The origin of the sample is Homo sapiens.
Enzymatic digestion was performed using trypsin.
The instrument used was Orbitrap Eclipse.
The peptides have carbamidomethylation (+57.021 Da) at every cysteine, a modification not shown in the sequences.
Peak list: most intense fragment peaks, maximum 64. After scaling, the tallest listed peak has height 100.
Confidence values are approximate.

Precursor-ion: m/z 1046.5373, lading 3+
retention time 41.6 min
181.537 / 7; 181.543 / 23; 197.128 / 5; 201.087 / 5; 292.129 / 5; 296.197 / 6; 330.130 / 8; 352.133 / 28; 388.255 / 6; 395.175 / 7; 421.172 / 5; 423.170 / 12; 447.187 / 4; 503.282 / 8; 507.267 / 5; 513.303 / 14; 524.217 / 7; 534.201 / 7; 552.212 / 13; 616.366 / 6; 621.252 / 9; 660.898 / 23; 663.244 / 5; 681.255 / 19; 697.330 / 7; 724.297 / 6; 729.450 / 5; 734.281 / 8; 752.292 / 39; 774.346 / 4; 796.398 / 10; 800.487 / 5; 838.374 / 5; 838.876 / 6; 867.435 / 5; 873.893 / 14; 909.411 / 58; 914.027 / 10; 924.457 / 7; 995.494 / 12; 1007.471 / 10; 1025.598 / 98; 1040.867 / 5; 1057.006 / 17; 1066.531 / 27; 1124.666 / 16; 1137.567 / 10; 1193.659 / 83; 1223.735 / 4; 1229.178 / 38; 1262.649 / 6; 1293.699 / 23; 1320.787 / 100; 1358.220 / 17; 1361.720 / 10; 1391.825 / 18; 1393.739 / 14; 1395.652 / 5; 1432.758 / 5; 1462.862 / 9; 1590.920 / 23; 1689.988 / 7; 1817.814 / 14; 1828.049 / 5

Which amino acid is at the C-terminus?
Lysine [K].

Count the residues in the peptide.
It has 30 residues.

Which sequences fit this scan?
1. MGYAEEAPYDAIHVGAAAPVVPQALIDQLK: confident, 99%

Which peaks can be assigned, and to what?
| m/z | ion |
|---|---|
| 197.128 | PV internal |
| 201.087 | AE internal |
| 292.129 | GYA internal |
| 296.197 | PVV internal |
| 330.130 | AEE internal |
| 352.133 | b3 |
| 388.255 | y3 |
| 395.175 | a4 |
| 421.172 | GYAE internal |
| 423.170 | b4 |
| 447.187 | APYD internal |
| 503.282 | y4 |
| 513.303 | y9²⁺ |
| 524.217 | a5 |
| 534.201 | b5-H2O |
| 552.212 | b5 |
| 616.366 | y5 |
| 660.898 | y12²⁺ |
| 663.244 | b6-H2O |
| 681.255 | b6 |
| 697.330 | PYDAIH internal |
| 724.297 | a7 |
| 729.450 | y6 |
| 734.281 | b7-H2O |
| 752.292 | b7 |
| 774.346 | b14²⁺ |
| 800.487 | y7 |
| 838.374 | b16²⁺ |
| 838.876 | b16²⁺ M+1 |
| 873.893 | b17²⁺ |
| 909.411 | b18²⁺ |
| 914.027 | y18²⁺ |
| 1007.471 | b20²⁺ |
| 1025.598 | y9 |
| 1040.867 | precursor-NH3³⁺ |
| 1057.006 | b21²⁺ |
| 1124.666 | y10 |
| 1193.659 | y23²⁺ |
| 1223.735 | y11 |
| 1229.178 | y24²⁺ |
| 1293.699 | y25²⁺ |
| 1320.787 | y12 |
| 1358.220 | y26²⁺ |
| 1391.825 | y13 |
| 1393.739 | y27²⁺ |
| 1462.862 | y14 |
| 1590.920 | y16 |
| 1689.988 | y17 |
| 1817.814 | b18 |

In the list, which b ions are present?
b3, b4, b5, b6, b7, b14, b16, b17, b18, b20 and b21.

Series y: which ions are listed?
y3, y4, y5, y6, y7, y9, y10, y11, y12, y13, y14, y16, y17, y18, y23, y24, y25, y26 and y27.